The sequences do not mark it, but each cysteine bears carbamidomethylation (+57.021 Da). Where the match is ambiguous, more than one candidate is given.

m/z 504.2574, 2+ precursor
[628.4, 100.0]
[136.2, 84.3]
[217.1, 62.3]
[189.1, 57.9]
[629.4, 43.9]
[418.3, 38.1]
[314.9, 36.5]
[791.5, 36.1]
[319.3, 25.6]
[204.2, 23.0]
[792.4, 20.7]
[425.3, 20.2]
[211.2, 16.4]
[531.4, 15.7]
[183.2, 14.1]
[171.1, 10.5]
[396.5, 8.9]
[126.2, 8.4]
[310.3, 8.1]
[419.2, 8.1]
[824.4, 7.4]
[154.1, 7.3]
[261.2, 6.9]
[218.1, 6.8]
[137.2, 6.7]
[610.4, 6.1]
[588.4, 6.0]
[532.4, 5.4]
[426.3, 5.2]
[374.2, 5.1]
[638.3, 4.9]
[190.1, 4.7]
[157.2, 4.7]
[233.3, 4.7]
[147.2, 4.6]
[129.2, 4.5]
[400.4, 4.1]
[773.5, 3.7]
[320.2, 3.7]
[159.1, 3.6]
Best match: SEYPIVDGK
Probability correct: 0.99
Also possible: -
Elemental formula: C45H70N10O16
Theoretical neutral mass: 1006.4971 Da
Precursor mass error: +3.1 ppm
Cleavages seen: 7 of 8
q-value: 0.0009
Observed mass: 1006.500 Da
Assigned peaks:
- y1-H2O, 129.2
- imm. Y, 136.2
- y1, 147.2
- a2, 189.1
- y2, 204.2
- b2, 217.1
- y6 2+, 314.9
- y3, 319.3
- y7 2+, 396.5
- y4-H2O, 400.4
- y4, 418.3
- y4 isotope, 419.2
- y5, 531.4
- y5 isotope, 532.4
- y6-H2O, 610.4
- y6, 628.4
- y6 isotope, 629.4
- y7-H2O, 773.5
- y7, 791.5
- y7 isotope, 792.4

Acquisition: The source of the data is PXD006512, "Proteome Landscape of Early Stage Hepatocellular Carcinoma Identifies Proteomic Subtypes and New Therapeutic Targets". Species: Homo sapiens. The peptides come from proteins digested with trypsin. Spectra from Orbitrap Fusion, fragmentation method HCD. Low-resolution MS/MS; allow 0.5 m/z on fragment masses.